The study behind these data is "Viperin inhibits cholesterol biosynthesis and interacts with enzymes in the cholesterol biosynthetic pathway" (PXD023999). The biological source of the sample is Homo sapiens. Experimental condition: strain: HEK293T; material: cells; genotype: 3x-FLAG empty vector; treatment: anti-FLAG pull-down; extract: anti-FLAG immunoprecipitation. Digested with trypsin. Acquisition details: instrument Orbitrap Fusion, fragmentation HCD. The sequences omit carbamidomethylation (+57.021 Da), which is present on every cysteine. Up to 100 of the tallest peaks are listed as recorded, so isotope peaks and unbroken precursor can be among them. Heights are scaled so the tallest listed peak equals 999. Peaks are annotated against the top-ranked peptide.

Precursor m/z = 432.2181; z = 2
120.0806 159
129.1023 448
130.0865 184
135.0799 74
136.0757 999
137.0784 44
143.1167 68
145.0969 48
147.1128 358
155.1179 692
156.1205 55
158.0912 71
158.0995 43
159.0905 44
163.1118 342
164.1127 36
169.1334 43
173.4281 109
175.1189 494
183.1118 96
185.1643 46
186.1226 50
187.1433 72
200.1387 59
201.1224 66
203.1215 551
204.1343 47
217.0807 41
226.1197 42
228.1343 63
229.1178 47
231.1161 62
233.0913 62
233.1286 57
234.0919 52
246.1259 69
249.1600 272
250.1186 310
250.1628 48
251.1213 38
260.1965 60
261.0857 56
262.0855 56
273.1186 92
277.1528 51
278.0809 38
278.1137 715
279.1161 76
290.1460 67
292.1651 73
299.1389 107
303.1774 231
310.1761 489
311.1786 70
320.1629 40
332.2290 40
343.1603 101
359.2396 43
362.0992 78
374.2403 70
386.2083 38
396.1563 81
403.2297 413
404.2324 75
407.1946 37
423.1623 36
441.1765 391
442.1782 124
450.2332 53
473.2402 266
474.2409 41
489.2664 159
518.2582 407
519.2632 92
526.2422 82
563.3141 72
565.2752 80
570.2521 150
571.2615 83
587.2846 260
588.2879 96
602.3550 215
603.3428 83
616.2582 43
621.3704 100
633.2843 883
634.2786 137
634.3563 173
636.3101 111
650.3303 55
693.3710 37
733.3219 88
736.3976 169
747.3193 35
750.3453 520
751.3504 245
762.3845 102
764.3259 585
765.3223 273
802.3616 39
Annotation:
y1 147.11
y2 260.20
y3 374.24
y4 489.27
y5 602.36
y6 762.38
b2 262.09
y1-H2O 129.10
y1-NH3 130.09
Candidate: TCLDNLK 0.90
Modified residues: only the fixed ones
Formula: C35H62N10O13S
Error: -0.2 ppm
Share of listed intensity explained: 10%
Cleavages seen: 6 of 6
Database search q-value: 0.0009
Taxon: Homo sapiens
Measured neutral mass: 862.422 Da
Order taken from the database: none